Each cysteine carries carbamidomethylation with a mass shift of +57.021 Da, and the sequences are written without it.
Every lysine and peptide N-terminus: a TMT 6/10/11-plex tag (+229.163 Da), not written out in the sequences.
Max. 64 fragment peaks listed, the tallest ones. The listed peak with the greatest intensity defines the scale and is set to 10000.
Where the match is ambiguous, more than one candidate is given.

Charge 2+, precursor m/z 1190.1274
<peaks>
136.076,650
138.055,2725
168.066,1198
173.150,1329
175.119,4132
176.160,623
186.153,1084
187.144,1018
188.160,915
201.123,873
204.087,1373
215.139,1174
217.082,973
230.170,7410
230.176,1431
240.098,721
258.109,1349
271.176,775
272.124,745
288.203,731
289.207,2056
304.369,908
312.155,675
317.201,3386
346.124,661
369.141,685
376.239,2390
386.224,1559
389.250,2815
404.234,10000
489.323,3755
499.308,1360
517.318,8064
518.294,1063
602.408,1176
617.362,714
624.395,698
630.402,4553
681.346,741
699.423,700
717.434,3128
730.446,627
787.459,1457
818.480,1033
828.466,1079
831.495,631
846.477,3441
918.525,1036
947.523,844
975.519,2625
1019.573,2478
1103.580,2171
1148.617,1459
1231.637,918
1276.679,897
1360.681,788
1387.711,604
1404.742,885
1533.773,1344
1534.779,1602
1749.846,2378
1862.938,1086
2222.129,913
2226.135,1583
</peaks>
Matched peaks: 175.119 y1, 187.144 internal TL-28, 201.123 internal SL, 215.139 internal TL, 217.082 internal SE, 230.170 cleaved tag, 240.098 internal EQ-18, 258.109 internal EQ, 271.176 y2-17, 288.203 y2, 289.207 a1, 317.201 b1, 346.124 internal SEE, 376.239 a2, 386.224 b2-18, 389.250 y3, 404.234 b2, 489.323 a3, 499.308 b3-18, 517.318 b3, 518.294 y4, 602.408 a4, 617.362 y5, 630.402 b4, 699.423 b5-18, 717.434 b5, 730.446 y6, 818.480 a6, 828.466 b6-18, 831.495 y7, 846.477 b6, 918.525 y8, 947.523 a7, 975.519 b7, 1019.573 y9, 1103.580 b8, 1148.617 y10, 1231.637 b9, 1276.679 y11, 1360.681 b10, 1387.711 y12-17, 1404.742 y12, 1533.773 y13, 1534.779 y13 isotope, 1749.846 y15, 1862.938 y16
Candidate sequences:
  SSLLSEEQQETSTLVETIR [99%]
Formula: C97[13C]4H172N25[15N]O39 | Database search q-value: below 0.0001 | Source protein: DENN domain-containing protein 4C (DENND4C, Q5VZ89) | Location: 1798-1816 | Species: Homo sapiens | Precursor neutral mass: 2378.240 Da

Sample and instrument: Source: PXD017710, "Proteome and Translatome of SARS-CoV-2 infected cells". Sample organism: Homo sapiens. Sample details: run type: fraction series; material: cells; fraction: 2. The proteins underwent trypsin digestion. Spectra were acquired by HCD fragmentation; the instrument was Q Exactive HF.